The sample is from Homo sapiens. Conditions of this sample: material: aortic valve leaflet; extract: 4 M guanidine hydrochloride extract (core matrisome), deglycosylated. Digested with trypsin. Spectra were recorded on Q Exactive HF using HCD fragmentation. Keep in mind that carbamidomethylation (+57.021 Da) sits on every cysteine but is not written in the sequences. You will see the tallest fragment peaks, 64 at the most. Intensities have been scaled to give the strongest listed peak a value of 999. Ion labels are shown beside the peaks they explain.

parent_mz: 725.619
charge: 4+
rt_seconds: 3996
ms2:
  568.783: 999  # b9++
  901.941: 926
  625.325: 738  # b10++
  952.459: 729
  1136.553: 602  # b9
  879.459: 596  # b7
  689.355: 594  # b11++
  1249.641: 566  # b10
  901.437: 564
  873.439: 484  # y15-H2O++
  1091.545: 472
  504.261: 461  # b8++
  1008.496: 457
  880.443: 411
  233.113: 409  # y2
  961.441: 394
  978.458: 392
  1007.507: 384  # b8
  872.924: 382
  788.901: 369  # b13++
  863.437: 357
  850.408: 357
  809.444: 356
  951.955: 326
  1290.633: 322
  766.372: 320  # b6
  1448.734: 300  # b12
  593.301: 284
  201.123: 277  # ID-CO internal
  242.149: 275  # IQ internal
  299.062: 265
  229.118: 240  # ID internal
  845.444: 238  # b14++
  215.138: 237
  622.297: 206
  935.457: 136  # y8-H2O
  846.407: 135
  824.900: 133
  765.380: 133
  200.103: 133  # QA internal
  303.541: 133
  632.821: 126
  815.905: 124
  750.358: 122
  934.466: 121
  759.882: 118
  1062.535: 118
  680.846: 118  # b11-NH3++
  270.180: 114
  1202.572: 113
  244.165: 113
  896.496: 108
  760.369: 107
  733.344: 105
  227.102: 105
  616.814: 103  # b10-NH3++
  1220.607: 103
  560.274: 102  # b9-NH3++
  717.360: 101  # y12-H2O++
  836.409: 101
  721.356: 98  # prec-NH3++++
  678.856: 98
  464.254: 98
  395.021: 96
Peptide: KLHEEEIQELQAQIQEQHVQIDVD - 0.90
PTMs: none
Theoretical neutral mass: 2898.4359 Da
Matched intensity: 46%
Bonds covered: 10 of 23
Protein match: Vimentin (VIM, P08670)
Residues: 236-259